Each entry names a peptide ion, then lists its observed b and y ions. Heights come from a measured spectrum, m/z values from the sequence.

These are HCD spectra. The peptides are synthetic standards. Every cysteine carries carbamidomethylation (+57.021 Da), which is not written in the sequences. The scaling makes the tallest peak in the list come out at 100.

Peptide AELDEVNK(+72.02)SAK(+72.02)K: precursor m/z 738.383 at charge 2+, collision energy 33
147.11 30 y1
201.09 100 b2
314.17 13 b3
347.23 36 y2
418.27 23 y3
429.20 27 b4
505.30 44 y4
558.24 7 b5
705.41 31 y5
819.46 82 y6
918.53 55 y7
1047.57 34 y8
1162.59 74 y9
1275.68 34 y10

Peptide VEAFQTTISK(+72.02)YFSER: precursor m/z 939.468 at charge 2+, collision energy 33
175.12 21 y1
229.12 61 b2
300.16 56 b3
304.16 4 y2
391.19 16 y3
447.22 5 b4
538.26 17 y4
575.28 3 b5
676.33 2 b6
701.33 26 y5
901.44 18 y6
988.47 100 y7
1101.56 46 y8
1202.61 62 y9
1303.65 86 y10
1431.71 49 y11
1578.78 12 y12
1649.82 9 y13

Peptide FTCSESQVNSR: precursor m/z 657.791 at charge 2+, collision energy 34
175.12 10 y1
249.12 19 b2
262.15 8 y2
376.19 26 y3
409.15 4 b3
475.26 24 y4
496.19 1 b4
533.73 4 y9^2
584.26 1 y10^2
603.32 18 y5
625.23 1 b5
690.35 69 y6
819.40 48 y7
906.43 100 y8
1066.46 91 y9
1167.51 12 y10

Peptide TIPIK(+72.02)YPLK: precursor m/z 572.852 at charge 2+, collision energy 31
147.11 100 y1
215.14 77 b2
260.20 23 y2
357.25 61 y3
360.72 3 y5^2
443.26 4 b7^2
465.79 80 y7^2
520.31 38 y4
625.39 1 b5
720.43 65 y5
788.46 1 b6
833.51 21 y6
885.51 1 b7
930.57 62 y7

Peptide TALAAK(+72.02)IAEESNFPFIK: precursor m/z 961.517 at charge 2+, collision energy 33
147.11 20 y1
173.09 33 b2
260.20 18 y2
286.18 51 b3
357.21 25 b4
407.27 4 y3
428.25 23 b5
504.32 100 y4
628.37 27 b6
651.39 17 y5
741.45 7 b7
765.43 10 y6
783.41 6 y13^2
852.46 28 y7
981.50 29 y8
1110.55 25 y9
1157.60 5 b11
1181.58 62 y10
1294.67 49 y11
1418.72 5 b13
1494.78 22 y12
1565.82 14 y13
1636.86 4 y14